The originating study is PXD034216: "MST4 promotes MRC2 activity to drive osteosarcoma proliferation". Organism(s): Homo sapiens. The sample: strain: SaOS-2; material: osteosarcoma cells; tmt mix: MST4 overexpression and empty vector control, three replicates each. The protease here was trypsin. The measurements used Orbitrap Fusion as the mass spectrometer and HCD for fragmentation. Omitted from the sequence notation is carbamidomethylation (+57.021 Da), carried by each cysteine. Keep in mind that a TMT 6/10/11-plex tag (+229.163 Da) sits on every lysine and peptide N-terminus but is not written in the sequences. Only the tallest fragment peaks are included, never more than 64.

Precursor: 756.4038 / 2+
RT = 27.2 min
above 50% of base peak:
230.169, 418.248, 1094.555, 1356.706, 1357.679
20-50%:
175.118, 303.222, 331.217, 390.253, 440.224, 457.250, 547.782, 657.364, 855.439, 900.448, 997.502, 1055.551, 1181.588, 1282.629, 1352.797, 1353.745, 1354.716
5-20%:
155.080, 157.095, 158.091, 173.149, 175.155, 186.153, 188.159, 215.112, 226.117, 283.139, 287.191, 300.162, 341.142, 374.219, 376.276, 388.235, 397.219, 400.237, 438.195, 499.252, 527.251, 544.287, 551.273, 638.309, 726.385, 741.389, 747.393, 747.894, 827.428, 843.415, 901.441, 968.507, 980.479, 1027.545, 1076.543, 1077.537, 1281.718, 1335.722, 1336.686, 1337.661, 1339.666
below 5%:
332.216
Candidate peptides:
- TSPPGGELSPGAGR - 0.99
Theoretical neutral mass: 1510.7943 Da
Explained intensity: 63%
Bond coverage: 8 of 13
Taxon: Homo sapiens
Measured neutral mass: 1510.793 Da
Order taken from the database: G5-E7, P10-G13
Peak identities: whole tag (230.169); y(12)+ (1094.555); b(2)+ (418.248); b(1)+ (331.217); y(11)+ (997.502); y(13)+ (1181.588); y(5)+ (457.250); b(7)+ (855.439); y(12)++ (547.782); a(2)+ (390.253); a(1)+ (303.222); y(7)+ (657.364); y(1)+ (175.118); b(9)+ (1055.551); y(5)-NH3+ (440.224); y(10)+ (900.448); y(6)+ (544.287); b(2)-H2O+ (400.237); y(12)-NH3+ (1077.537); y(11)++ (499.252); internal PPGGE (438.195); internal PGA (226.117); y(12)-H2O+ (1076.543); y(1)-NH3+ (158.091); internal PG (155.080); parent-NH3++ (747.894); parent-H2O++ (747.393); internal PGGE (341.142); y(2)-NH3+ (215.112); y(11)-NH3+ (980.479); y(6)-NH3+ (527.251); internal PGAG (283.139)